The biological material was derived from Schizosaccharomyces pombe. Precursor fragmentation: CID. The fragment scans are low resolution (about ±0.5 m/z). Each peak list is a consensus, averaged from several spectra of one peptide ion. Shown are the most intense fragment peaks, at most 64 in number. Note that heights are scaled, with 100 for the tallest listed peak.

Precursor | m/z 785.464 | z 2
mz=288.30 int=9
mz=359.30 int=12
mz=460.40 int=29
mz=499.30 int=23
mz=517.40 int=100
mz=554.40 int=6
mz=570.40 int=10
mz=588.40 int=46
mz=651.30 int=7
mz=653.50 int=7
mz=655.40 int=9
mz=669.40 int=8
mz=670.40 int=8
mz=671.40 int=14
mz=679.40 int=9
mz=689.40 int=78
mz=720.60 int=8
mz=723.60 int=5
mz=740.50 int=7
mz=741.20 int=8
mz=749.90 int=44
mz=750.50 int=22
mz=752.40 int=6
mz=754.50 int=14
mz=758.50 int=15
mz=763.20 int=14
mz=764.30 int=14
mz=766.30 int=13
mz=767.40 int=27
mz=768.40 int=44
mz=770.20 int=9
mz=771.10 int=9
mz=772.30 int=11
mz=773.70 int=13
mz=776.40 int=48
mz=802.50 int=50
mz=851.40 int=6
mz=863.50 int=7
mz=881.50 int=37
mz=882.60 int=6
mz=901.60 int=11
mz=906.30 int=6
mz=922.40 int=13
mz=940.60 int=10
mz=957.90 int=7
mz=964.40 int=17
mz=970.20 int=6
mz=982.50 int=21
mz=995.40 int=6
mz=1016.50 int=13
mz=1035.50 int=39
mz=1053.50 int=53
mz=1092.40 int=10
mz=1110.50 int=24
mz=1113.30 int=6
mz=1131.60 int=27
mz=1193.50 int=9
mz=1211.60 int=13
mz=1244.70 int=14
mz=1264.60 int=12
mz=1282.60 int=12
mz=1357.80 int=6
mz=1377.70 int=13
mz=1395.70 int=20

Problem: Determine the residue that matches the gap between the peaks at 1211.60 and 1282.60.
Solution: The observed gap, 71.00, agrees with the residue mass of alanine (A), 71.04.

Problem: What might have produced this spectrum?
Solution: VLLLDDVITAGTAIR - 99%

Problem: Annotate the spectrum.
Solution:
| m/z | ion |
|---|---|
| 288.30 | y2 |
| 359.30 | y3 |
| 460.40 | y4 |
| 517.40 | y5 |
| 588.40 | y6 |
| 689.40 | y7 |
| 802.50 | y8 |
| 901.60 | y9 |
| 1016.50 | y10 |
| 1131.60 | y11 |
| 1244.70 | y12 |
| 1357.80 | y13 |
| 679.40 | y13^2+ |
| 554.40 | b5 |
| 669.40 | b6 |
| 768.40 | b7 |
| 881.50 | b8 |
| 982.50 | b9 |
| 1053.50 | b10 |
| 1110.50 | b11 |
| 1211.60 | b12 |
| 1282.60 | b13 |
| 1395.70 | b14 |
| 499.30 | y5-H2O |
| 570.40 | y6-H2O |
| 671.40 | y7-H2O |
| 651.30 | b6-H2O |
| 750.50 | b7-H2O |
| 863.50 | b8-H2O |
| 1035.50 | b10-H2O |
| 1264.60 | b13-H2O |
| 1377.70 | b14-H2O |
| 740.50 | a7 |
| 776.40 | precursor-H2O^2+ |
| 882.60 | b8 iso1 |

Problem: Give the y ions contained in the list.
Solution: y2, y3, y4, y5, y6, y7, y8, y9, y10, y11, y12 and y13.